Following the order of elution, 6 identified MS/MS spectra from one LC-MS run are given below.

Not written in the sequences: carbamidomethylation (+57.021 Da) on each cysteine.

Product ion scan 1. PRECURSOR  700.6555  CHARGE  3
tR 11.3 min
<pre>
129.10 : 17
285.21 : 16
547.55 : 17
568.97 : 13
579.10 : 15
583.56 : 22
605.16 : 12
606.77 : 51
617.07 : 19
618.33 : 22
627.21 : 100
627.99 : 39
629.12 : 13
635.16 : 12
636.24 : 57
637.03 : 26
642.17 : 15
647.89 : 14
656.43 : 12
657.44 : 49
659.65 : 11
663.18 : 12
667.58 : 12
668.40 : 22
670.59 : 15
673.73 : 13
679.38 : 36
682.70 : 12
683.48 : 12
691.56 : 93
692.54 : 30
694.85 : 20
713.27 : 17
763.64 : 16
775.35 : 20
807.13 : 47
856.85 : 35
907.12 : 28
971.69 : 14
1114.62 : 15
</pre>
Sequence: ASETVSSQKGEDKSTAM[Oxidation]GDR (fairly high)
Protein match: Uncharacterized protein (TGME49_232560, S8GK29); Species: Toxoplasma gondii; Measured neutral mass: 2098.945 Da
Ions assigned:
<pre>
129.10 : 17 = unassigned
285.21 : 16 = unassigned
547.55 : 17 = unassigned
568.97 : 13 = unassigned
579.10 : 15 = unassigned
583.56 : 22 = unassigned
605.16 : 12 = y17(3+)
606.77 : 51 = unassigned
617.07 : 19 = unassigned
618.33 : 22 = unassigned
627.21 : 100 = unassigned
627.99 : 39 = unassigned
629.12 : 13 = unassigned
635.16 : 12 = unassigned
636.24 : 57 = unassigned
637.03 : 26 = unassigned
642.17 : 15 = unassigned
647.89 : 14 = unassigned
656.43 : 12 = unassigned
657.44 : 49 = unassigned
659.65 : 11 = unassigned
663.18 : 12 = unassigned
667.58 : 12 = unassigned
668.40 : 22 = unassigned
670.59 : 15 = unassigned
673.73 : 13 = unassigned
679.38 : 36 = unassigned
682.70 : 12 = unassigned
683.48 : 12 = unassigned
691.56 : 93 = unassigned
692.54 : 30 = unassigned
694.85 : 20 = parent-H2O(3+)
713.27 : 17 = unassigned
763.64 : 16 = y14(2+)
775.35 : 20 = unassigned
807.13 : 47 = y15(2+)
856.85 : 35 = y16(2+)
907.12 : 28 = y17(2+)
971.69 : 14 = y18(2+)
1114.62 : 15 = unassigned
</pre>

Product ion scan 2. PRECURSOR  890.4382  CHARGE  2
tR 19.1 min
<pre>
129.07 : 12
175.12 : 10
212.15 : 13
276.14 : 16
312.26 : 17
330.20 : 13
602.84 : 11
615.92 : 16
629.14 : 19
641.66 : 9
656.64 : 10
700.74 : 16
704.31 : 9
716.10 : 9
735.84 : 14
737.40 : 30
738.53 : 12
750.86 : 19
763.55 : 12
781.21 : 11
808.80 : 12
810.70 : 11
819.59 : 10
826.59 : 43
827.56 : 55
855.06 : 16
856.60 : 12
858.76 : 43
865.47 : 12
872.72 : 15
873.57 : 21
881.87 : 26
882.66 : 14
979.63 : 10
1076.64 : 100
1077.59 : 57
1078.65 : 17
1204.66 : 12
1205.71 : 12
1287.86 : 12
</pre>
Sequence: ISEVM[Oxidation]KPNQPSGSAYR (fairly high)
Protein match: Cyclic nucleotide-binding domain-containing protein (TGME49_295850, A0A125YQM1); Species: Toxoplasma gondii; Measured neutral mass: 1778.862 Da
Ions assigned:
<pre>
129.07 : 12 = unassigned
175.12 : 10 = y1
212.15 : 13 = unassigned
276.14 : 16 = unassigned
312.26 : 17 = b3-H2O
330.20 : 13 = b3
602.84 : 11 = y11(2+)
615.92 : 16 = unassigned
629.14 : 19 = unassigned
641.66 : 9 = unassigned
656.64 : 10 = unassigned
700.74 : 16 = unassigned
704.31 : 9 = b6
716.10 : 9 = unassigned
735.84 : 14 = unassigned
737.40 : 30 = y7
738.53 : 12 = y7 isotope
750.86 : 19 = unassigned
763.55 : 12 = unassigned
781.21 : 11 = unassigned
808.80 : 12 = unassigned
810.70 : 11 = unassigned
819.59 : 10 = unassigned
826.59 : 43 = unassigned
827.56 : 55 = unassigned
855.06 : 16 = unassigned
856.60 : 12 = unassigned
858.76 : 43 = unassigned
865.47 : 12 = y8
872.72 : 15 = unassigned
873.57 : 21 = unassigned
881.87 : 26 = unassigned
882.66 : 14 = unassigned
979.63 : 10 = y9
1076.64 : 100 = y10
1077.59 : 57 = y10 isotope
1078.65 : 17 = unassigned
1204.66 : 12 = y11
1205.71 : 12 = unassigned
1287.86 : 12 = unassigned
</pre>

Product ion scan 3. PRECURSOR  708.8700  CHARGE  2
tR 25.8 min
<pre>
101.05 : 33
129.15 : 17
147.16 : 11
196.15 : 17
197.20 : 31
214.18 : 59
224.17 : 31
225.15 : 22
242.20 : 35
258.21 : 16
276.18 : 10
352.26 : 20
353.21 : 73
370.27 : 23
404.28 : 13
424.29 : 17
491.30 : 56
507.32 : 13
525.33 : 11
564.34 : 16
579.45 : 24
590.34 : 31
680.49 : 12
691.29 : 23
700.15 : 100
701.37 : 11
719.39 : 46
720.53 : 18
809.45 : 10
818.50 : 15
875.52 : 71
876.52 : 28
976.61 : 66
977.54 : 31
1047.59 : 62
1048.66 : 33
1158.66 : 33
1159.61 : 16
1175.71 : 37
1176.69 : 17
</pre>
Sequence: QLQATGVEVSQEK (high)
Protein match: Uncharacterized protein (TGME49_225020, S8G5Q1); Species: Toxoplasma gondii; Measured neutral mass: 1415.725 Da
Ions assigned:
<pre>
101.05 : 33 = a1
129.15 : 17 = y1-H2O
147.16 : 11 = y1
196.15 : 17 = unassigned
197.20 : 31 = unassigned
214.18 : 59 = a2
224.17 : 31 = b2-H2O
225.15 : 22 = unassigned
242.20 : 35 = b2
258.21 : 16 = y2-H2O
276.18 : 10 = y2
352.26 : 20 = b3-H2O
353.21 : 73 = b3-NH3
370.27 : 23 = b3
404.28 : 13 = y3
424.29 : 17 = b4-NH3
491.30 : 56 = y4
507.32 : 13 = unassigned
525.33 : 11 = b5-NH3
564.34 : 16 = unassigned
579.45 : 24 = y11-H2O(2+)
590.34 : 31 = y5
680.49 : 12 = b7-H2O
691.29 : 23 = unassigned
700.15 : 100 = parent-H2O(2+)
701.37 : 11 = unassigned
719.39 : 46 = y6
720.53 : 18 = y6 isotope
809.45 : 10 = b8-H2O
818.50 : 15 = y7
875.52 : 71 = y8
876.52 : 28 = y8 isotope
976.61 : 66 = y9
977.54 : 31 = y9 isotope
1047.59 : 62 = y10
1048.66 : 33 = y10 isotope
1158.66 : 33 = y11-NH3
1159.61 : 16 = y11-NH3 isotope
1175.71 : 37 = y11
1176.69 : 17 = y11 isotope
</pre>

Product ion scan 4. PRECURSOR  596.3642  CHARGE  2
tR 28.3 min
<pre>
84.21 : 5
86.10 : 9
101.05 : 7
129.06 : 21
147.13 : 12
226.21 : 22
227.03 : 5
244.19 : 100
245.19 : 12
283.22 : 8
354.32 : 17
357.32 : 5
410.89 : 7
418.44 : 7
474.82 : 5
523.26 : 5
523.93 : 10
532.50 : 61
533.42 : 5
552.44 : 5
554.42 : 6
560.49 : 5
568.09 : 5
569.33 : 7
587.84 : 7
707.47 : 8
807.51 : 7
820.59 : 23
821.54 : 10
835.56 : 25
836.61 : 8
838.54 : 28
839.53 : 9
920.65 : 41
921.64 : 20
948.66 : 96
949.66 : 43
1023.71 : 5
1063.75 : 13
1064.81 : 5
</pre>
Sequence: GAPTARPLALPK (high)
Protein match: Uncharacterized protein (TGME49_234250, S8ETW5); Species: Toxoplasma gondii; Measured neutral mass: 1190.714 Da
Ions assigned:
<pre>
84.21 : 5 = unassigned
86.10 : 9 = imm(L/I)
101.05 : 7 = a2
129.06 : 21 = b2
147.13 : 12 = y1
226.21 : 22 = b3
227.03 : 5 = unassigned
244.19 : 100 = y2
245.19 : 12 = unassigned
283.22 : 8 = unassigned
354.32 : 17 = unassigned
357.32 : 5 = y3
410.89 : 7 = unassigned
418.44 : 7 = b9(2+)
474.82 : 5 = unassigned
523.26 : 5 = unassigned
523.93 : 10 = unassigned
532.50 : 61 = y10(2+)
533.42 : 5 = unassigned
552.44 : 5 = unassigned
554.42 : 6 = b6
560.49 : 5 = unassigned
568.09 : 5 = y11(2+)
569.33 : 7 = unassigned
587.84 : 7 = unassigned
707.47 : 8 = unassigned
807.51 : 7 = a9
820.59 : 23 = unassigned
821.54 : 10 = unassigned
835.56 : 25 = b9
836.61 : 8 = b9 isotope
838.54 : 28 = unassigned
839.53 : 9 = unassigned
920.65 : 41 = a10
921.64 : 20 = unassigned
948.66 : 96 = b10
949.66 : 43 = b10 isotope
1023.71 : 5 = unassigned
1063.75 : 13 = y10
1064.81 : 5 = y10 isotope
</pre>

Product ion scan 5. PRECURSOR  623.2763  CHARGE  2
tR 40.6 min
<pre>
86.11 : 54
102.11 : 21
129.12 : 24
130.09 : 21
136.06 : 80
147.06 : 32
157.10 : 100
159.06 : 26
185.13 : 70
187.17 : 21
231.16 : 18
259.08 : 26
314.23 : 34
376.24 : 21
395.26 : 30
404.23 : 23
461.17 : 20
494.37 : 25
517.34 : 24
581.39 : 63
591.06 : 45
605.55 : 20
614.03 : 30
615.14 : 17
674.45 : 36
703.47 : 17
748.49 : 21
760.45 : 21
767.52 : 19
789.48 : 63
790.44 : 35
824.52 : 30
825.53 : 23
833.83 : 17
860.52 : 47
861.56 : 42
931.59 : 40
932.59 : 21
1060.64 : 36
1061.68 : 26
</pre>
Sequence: EEYGWSVTM[Oxidation]K (high)
Protein match: Methyltransferase, putative (TGME49_310070, A0A125YVY6); Species: Toxoplasma gondii; Measured neutral mass: 1244.538 Da
Ions assigned:
<pre>
86.11 : 54 = unassigned
102.11 : 21 = a1
129.12 : 24 = y1-H2O
130.09 : 21 = unassigned
136.06 : 80 = imm(Y)
147.06 : 32 = y1
157.10 : 100 = unassigned
159.06 : 26 = imm(W)
185.13 : 70 = unassigned
187.17 : 21 = unassigned
231.16 : 18 = a2
259.08 : 26 = b2
314.23 : 34 = unassigned
376.24 : 21 = unassigned
395.26 : 30 = y3
404.23 : 23 = b3-H2O
461.17 : 20 = b4-H2O
494.37 : 25 = y4
517.34 : 24 = unassigned
581.39 : 63 = y5
591.06 : 45 = unassigned
605.55 : 20 = unassigned
614.03 : 30 = parent-H2O(2+)
615.14 : 17 = unassigned
674.45 : 36 = unassigned
703.47 : 17 = unassigned
748.49 : 21 = unassigned
760.45 : 21 = unassigned
767.52 : 19 = y6
789.48 : 63 = unassigned
790.44 : 35 = unassigned
824.52 : 30 = y7
825.53 : 23 = unassigned
833.83 : 17 = unassigned
860.52 : 47 = unassigned
861.56 : 42 = unassigned
931.59 : 40 = unassigned
932.59 : 21 = unassigned
1060.64 : 36 = unassigned
1061.68 : 26 = unassigned
</pre>

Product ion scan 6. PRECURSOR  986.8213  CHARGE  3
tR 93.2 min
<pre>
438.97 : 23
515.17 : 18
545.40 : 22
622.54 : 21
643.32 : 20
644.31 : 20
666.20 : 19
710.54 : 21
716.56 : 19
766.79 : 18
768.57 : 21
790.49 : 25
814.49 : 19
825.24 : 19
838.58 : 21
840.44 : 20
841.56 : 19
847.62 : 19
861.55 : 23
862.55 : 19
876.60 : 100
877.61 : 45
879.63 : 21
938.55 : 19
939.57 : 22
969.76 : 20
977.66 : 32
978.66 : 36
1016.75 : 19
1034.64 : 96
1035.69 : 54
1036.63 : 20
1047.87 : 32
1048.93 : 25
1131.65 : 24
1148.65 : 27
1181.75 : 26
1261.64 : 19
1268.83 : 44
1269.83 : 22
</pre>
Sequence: GAGAFEEQAGETIIGSTASFGTPAYGTVLR (fairly high)
Protein match: Uncharacterized protein (TGME49_312860, S8GC86); Species: Toxoplasma gondii; Measured neutral mass: 2957.442 Da
Ions assigned:
<pre>
438.97 : 23 = y8(2+)
515.17 : 18 = unassigned
545.40 : 22 = y5
622.54 : 21 = unassigned
643.32 : 20 = unassigned
644.31 : 20 = unassigned
666.20 : 19 = unassigned
710.54 : 21 = unassigned
716.56 : 19 = b15(2+)
766.79 : 18 = unassigned
768.57 : 21 = unassigned
790.49 : 25 = b8
814.49 : 19 = unassigned
825.24 : 19 = unassigned
838.58 : 21 = unassigned
840.44 : 20 = unassigned
841.56 : 19 = unassigned
847.62 : 19 = unassigned
861.55 : 23 = b9
862.55 : 19 = unassigned
876.60 : 100 = y8
877.61 : 45 = y8 isotope
879.63 : 21 = unassigned
938.55 : 19 = unassigned
939.57 : 22 = unassigned
969.76 : 20 = unassigned
977.66 : 32 = y9
978.66 : 36 = unassigned
1016.75 : 19 = y10-H2O
1034.64 : 96 = y10
1035.69 : 54 = y10 isotope
1036.63 : 20 = unassigned
1047.87 : 32 = unassigned
1048.93 : 25 = unassigned
1131.65 : 24 = b12-NH3
1148.65 : 27 = b12
1181.75 : 26 = y11
1261.64 : 19 = b13
1268.83 : 44 = y12
1269.83 : 22 = y12 isotope
</pre>

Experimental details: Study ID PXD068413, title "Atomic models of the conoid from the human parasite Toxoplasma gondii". The sample analysed here came from Toxoplasma gondii. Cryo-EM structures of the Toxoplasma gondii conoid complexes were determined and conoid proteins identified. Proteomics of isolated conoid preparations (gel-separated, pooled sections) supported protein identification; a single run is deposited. The protein sample was treated with trypsin for digestion. The data come from Orbitrap Eclipse. MS2 resolution: low (0.5 m/z tolerance).